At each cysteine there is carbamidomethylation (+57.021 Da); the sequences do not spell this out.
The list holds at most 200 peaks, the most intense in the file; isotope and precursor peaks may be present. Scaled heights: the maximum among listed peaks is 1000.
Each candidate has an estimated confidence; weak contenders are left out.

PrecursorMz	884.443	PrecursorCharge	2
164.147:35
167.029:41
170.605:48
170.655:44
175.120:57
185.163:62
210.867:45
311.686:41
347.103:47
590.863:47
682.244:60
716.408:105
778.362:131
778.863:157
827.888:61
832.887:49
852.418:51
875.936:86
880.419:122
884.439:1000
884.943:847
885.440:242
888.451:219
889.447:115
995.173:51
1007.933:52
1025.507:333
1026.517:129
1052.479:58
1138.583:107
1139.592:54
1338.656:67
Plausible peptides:
#1 LVGCEALHGDITQAQR	secure
PTMs: only the fixed ones
Calculated monoisotopic mass: 1766.8734 Da
Intensity explained: 88%
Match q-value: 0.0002
Order not shown by the fragments: G3-C4, E5-A6, G9-D10, I11-Q15
Fragment matches:
* 175.120 = y1
* 185.163 = a2
* 347.103 = GCE internal
* 716.408 = y6
* 778.362 = y14++
* 778.863 = y14++ isotope
* 827.888 = y15++
* 875.936 = precursor-NH3++
* 880.419 = b8
* 884.439 = precursor++
* 884.943 = precursor++ isotope
* 885.440 = precursor++ 2nd isotope
* 888.451 = y8
* 889.447 = y8 isotope
* 1025.507 = y9
* 1026.517 = y9 isotope
* 1052.479 = b10
* 1138.583 = y10
* 1139.592 = y10 isotope
* 1338.656 = y12

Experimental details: The sample was taken from Marchantia polymorpha. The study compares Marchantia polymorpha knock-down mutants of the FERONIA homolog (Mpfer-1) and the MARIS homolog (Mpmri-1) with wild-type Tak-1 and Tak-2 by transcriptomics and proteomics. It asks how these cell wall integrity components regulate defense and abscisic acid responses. Sample details: run type: fraction series; material: thallus with rhizoids; pooled conditions: Tak-1, Tak-2, Mpfer-1, Mpmri-1; extract: strong cation exchange fractionation; fraction: SCX fraction 8. For digestion, trypsin was used. Note that the data were acquired on Q Exactive Plus with HCD fragmentation.